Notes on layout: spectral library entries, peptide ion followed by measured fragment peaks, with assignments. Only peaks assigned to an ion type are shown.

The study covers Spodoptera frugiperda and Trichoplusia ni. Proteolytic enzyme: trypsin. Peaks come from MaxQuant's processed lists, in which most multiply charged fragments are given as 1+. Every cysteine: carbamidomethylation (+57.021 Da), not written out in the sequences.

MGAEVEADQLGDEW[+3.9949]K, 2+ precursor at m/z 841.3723
- 129.066 -- 32 [internal GA]
- 129.102 -- 26 [y1-H2O]
- 130.086 -- 12 [y1-NH3]
- 147.113 -- 24 [y1]
- 189.069 -- 88 [b2]
- 201.087 -- 45 [internal AE]
- 201.123 -- 17 [internal EV-CO]
- 229.118 -- 22 [internal EV]
- 244.093 -- 15 [internal DQ]
- 258.109 -- 54 [internal GAE]
- 260.106 -- 100 [b3]
- 300.155 -- 18 [internal AEV]
- 315.130 -- 14 [internal ADQ]
- 320.159 -- 21 [y2-NH3]
- 337.187 -- 30 [y2]
- 357.177 -- 23 [internal DQL]
- 361.154 -- 24 [a4]
- 371.139 -- 14 [b4-H2O]
- 389.149 -- 54 [b4]
- 448.219 -- 25 [y3-H2O]
- 466.229 -- 24 [y3]
- 581.255 -- 17 [y4]
- 638.277 -- 63 [y5]
- 751.361 -- 35 [y6]
- 862.396 -- 27 [y7-NH3]
- 879.422 -- 18 [y7]
- 994.446 -- 28 [y8]
- 1065.484 -- 47 [y9]
- 1176.515 -- 20 [y10-H2O]
- 1194.527 -- 52 [y10]
- 1293.598 -- 25 [y11]
Conf.: fairly confident, 90%